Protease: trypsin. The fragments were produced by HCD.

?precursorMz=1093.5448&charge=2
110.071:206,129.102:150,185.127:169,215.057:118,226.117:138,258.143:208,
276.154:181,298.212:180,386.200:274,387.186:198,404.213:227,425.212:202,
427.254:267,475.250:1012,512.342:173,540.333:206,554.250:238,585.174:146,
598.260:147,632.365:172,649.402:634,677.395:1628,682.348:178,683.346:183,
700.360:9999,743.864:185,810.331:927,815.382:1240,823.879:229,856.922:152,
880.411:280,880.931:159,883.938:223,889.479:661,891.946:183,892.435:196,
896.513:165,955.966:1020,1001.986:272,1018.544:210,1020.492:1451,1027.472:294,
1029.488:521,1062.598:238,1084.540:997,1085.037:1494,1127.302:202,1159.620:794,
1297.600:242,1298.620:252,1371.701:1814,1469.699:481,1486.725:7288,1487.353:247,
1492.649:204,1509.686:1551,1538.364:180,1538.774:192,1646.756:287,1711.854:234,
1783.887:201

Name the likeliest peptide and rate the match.
LALQ[+0.9840]LHPDRNPDDPQAQEK (prob. 0.99)

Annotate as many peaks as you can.
H immonium 110.071; y1-H2O 129.102; b2 185.127; int PQ 226.117; y2-H2O 258.143; y2 276.154; b3 298.212; y3-H2O 386.200; y3-NH3 387.186; y3 404.213; int PQAQ 425.212; b4 427.254; y4 475.250; a5 512.342; b5 540.333; a6 649.402; b6 677.395; y6-H2O 682.348; y6 700.360; b13++ 743.864; y7 815.382; y14++ 823.879; y15++ 880.411; b8 889.479; b16++ 891.946; b17++ 955.966; b18++ 1020.492; y9 1027.472; precursor-H2O++ 1084.540; precursor-NH3++ 1085.037; b10 1159.620; y11 1297.600; b12 1371.701; b13-NH3 1469.699; b13 1486.725; y13-NH3 1492.649; y13 1509.686; y14 1646.756; b15 1711.854

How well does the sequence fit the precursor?
Calculated m/z: 1093.5455; error: -0.6 ppm.

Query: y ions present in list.
y2, y3, y4, y6, y7, y9, y11, y13, y14 and y15.

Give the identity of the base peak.
For m/z 700.360, the assignment is y6: the last 6 residues (PQAQEK), charge 1+.

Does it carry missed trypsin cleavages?
The enzyme failed to cut after R9, giving a count of 1.